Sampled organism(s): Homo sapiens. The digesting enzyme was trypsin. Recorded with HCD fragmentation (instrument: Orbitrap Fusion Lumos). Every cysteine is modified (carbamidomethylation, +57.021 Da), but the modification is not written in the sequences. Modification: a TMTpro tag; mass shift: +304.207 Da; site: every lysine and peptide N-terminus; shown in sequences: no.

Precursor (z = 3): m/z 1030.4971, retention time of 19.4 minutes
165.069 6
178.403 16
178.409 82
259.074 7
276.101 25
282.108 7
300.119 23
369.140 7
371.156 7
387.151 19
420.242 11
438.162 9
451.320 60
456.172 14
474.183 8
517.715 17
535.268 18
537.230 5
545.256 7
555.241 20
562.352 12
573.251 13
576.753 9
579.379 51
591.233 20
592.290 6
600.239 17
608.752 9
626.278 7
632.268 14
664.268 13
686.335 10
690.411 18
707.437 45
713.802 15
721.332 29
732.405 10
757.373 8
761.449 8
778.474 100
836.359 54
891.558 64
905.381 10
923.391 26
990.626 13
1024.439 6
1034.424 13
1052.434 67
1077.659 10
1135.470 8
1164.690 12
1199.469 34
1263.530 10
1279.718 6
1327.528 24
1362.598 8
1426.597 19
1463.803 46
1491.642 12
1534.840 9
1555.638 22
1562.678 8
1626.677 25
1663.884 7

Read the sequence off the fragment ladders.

From precursor m/z 1030.4971 and charge 3+, the neutral mass comes to 3088.469 Da.

y ions, from the C-terminus, starting at water plus a proton (19.018):
y1 451.320: +432.302 = K(+304.21)
y2 579.379: +128.059 = Q
y3 707.437: +128.058 = Q
y4 778.474: +71.037 = A
y5 891.558: +113.084 = L/I
y6 990.626: +99.068 = V
y7 1077.659: +87.033 = S
y8 1164.690: +87.031 = S
y9 1279.718: +115.028 = D
y11 1463.803: +184.085 = a gap that may be P + S (this step gives no order)
y12 1534.840: +71.037 = A
y13 1663.884: +129.044 = E
Intact peptide (MH+) less the final y ion: 1425.59 = a gap of unknown composition

From the N-terminus, the b series, with one proton (1.007) as its origin:
b1 420.242: +419.235 = D with the terminal +304.21
b2 535.268: +115.026 = D
b3 592.290: +57.022 = G
b4 721.332: +129.042 = E
b5 836.359: +115.027 = D
b6 923.391: +87.032 = S
b7 1052.434: +129.043 = E
b8 1199.469: +147.035 = M(+15.99)
b9 1327.528: +128.059 = Q
b10 1426.597: +99.069 = V
b11 1555.638: +129.041 = E
b12 1626.677: +71.039 = A

That gives DDGEDSEM(ox)QVEA<gap 184.085>DSSVLAQQK; these steps do not settle the rest. Each L may be isoleucine.

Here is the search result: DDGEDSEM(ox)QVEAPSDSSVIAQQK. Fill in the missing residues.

The gap of 184.085 is PS, calculated 184.085.
Calculated mass 3088.464 Da; observed 3088.469 Da.

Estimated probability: 99%
Identified fragments: y4 (778.47), b7 (1052.43), y5 (891.56), y1 (451.32), b5 (836.36), y2 (579.38), y11 (1463.80), y3 (707.44), b8 (1199.47), b4 (721.33), b6 (923.39), M(ox)Q internal (276.10), b12 (1626.68), b9 (1327.53), PSD internal (300.12), b11 (1555.64), b10 (1426.60), PSDS internal (387.15), y3-NH3 (690.41), b2 (535.27), PSDSSV internal (573.25), b7-H2O (1034.42), y6 (990.63), b11-CH4SO (1491.64), y2-NH3 (562.35), y8 (1164.69), b1 (420.24), b6-H2O (905.38), y11 2+ (732.41), y7 (1077.66), b9-CH4SO (1263.53), y12 (1534.84), b10-CH4SO (1362.60), b12-CH4SO (1562.68), PSDSS internal (474.18), y4-NH3 (761.45), b8-CH4SO (1135.47), y13 (1663.88), APSD internal (371.16), PSD-H2O internal (282.11), b3 (592.29), y9 (1279.72), a7 (1024.44)